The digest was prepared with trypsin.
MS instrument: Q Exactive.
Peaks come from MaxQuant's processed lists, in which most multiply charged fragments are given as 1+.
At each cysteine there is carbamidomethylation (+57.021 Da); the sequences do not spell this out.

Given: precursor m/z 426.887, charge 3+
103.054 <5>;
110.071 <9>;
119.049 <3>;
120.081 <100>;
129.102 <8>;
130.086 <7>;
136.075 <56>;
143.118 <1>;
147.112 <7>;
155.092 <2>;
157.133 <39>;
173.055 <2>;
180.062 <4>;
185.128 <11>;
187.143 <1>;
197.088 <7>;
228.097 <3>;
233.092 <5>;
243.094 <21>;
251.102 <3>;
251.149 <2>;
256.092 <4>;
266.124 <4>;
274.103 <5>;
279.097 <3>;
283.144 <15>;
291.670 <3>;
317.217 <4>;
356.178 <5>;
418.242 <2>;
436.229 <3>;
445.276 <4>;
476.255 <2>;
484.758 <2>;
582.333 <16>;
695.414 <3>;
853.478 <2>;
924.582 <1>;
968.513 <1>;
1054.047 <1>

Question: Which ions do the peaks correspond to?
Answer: y_1 (147.11); y_3 (317.22); y_4 (445.28); y_5 (582.33); y_5++ (291.67); y_6 (695.41); y_8 (853.48); y_9 (968.51); y_9++ (484.76); y_1-H2O (129.10); y_1-NH3 (130.09); y_8-H2O++ (418.24); a_2 (283.14); DG internal (173.06); YD-CO internal (251.10); IH internal (251.15); DGT-H2O internal (256.09); HQ internal (266.12); DGT internal (274.10); YD internal (279.10); IHQG internal (436.23); imm(H) (110.07); imm(F) (120.08); imm(Y) (136.08)

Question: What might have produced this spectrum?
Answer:
1) FYDGTIHQGLK, probability 0.99